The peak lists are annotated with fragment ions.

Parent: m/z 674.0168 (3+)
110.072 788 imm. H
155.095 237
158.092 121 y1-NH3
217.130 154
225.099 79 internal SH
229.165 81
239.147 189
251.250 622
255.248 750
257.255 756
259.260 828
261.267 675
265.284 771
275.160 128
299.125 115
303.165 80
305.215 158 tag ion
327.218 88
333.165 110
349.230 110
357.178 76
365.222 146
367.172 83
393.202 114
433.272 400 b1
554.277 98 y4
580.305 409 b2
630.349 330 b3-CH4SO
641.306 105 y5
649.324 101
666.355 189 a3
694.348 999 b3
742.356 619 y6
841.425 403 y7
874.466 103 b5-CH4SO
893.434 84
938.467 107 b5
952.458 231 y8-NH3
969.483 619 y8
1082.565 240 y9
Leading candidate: [TMTpro]-QM[Oxidation]NPFIQVTSHQNR (0.99)
Mass error: +0.2 ppm; Intensity explained: 49%; Backbone bonds with an ion: 9 of 13; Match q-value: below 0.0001; From protein: Ubiquitin-like modifier-activating enzyme 1 (Uba1, G3IBG3); Species: Cricetulus griseus; Observed mass: 2019.029 Da; Stretches of unproven order: P4-F5, H11-R14

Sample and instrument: Organism of origin: Cricetulus griseus. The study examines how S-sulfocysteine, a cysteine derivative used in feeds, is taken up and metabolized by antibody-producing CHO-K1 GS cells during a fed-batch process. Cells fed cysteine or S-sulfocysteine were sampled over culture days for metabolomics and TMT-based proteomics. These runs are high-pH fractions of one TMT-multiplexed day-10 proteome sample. Experimental condition: run type: fraction series; strain: CHO-K1 GS; material: cells; extract: tryptic peptides, high pH reversed-phase fraction; fraction: fraction 4. Digestion: trypsin. MS used: timsTOF Pro.